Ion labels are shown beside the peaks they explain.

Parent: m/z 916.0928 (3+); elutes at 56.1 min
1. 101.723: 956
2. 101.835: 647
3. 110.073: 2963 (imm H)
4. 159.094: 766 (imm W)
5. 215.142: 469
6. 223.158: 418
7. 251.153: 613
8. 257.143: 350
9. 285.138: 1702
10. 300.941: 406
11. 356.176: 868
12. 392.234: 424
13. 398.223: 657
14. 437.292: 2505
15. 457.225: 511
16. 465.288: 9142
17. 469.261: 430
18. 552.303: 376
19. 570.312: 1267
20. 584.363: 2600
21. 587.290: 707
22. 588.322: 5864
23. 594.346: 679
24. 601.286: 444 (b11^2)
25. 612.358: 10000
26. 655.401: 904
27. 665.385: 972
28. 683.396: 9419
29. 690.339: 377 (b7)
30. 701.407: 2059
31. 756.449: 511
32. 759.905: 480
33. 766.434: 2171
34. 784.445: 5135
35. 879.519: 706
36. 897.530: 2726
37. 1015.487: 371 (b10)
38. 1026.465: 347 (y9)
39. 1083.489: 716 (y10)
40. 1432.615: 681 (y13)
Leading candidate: NPVNGHAPNNWLSDFGGSAWEYDAK 90%
Mods: none | Elemental formula: C123H168N34O39 | Calculated mass: 2745.2208 Da | Error: +13.0 ppm | Matched intensity: 9% | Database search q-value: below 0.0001

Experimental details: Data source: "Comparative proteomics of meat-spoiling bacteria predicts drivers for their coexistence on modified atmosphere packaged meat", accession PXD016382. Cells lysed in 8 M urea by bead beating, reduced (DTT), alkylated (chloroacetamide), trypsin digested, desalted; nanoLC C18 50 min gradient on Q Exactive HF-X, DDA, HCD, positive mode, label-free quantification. Experimental condition: material: bacterial cells; medium: meat simulation medium; time: exponential growth phase. The enzyme used for digestion was trypsin. Instrument used: Q Exactive HF-X. Fragmentation used: HCD.